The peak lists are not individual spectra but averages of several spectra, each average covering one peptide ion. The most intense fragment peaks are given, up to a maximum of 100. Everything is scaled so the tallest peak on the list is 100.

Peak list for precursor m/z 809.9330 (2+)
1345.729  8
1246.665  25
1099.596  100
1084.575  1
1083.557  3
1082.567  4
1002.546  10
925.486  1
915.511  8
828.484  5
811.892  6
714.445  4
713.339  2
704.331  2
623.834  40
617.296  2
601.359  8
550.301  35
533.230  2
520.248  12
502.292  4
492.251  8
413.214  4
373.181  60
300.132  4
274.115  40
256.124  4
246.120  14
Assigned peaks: {"a2": 246.120, "b2": 274.115, "b3": 373.181, "a4": 492.251, "y4": 502.292, "b4": 520.248, "y10^2": 550.301, "y5": 601.359, "b5": 617.296, "y11^2": 623.834, "b6": 704.331, "y6": 714.445, "y7": 828.484, "y8": 915.511, "y9": 1002.546, "y10-NH3": 1082.567, "y10-NH3 iso1": 1083.557, "y10-NH3 iso2": 1084.575, "y10": 1099.596, "y11": 1246.665, "y12": 1345.729}
Peptide candidates:
* SWVFPSSNLVDLVR (confidence 99%)
PTMs: none
Calculated mass: 1617.8515 Da
Intensity explained: 94%
Bond coverage: 9 of 13

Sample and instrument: The sample is from Zea mays. Spectra were acquired by CID fragmentation.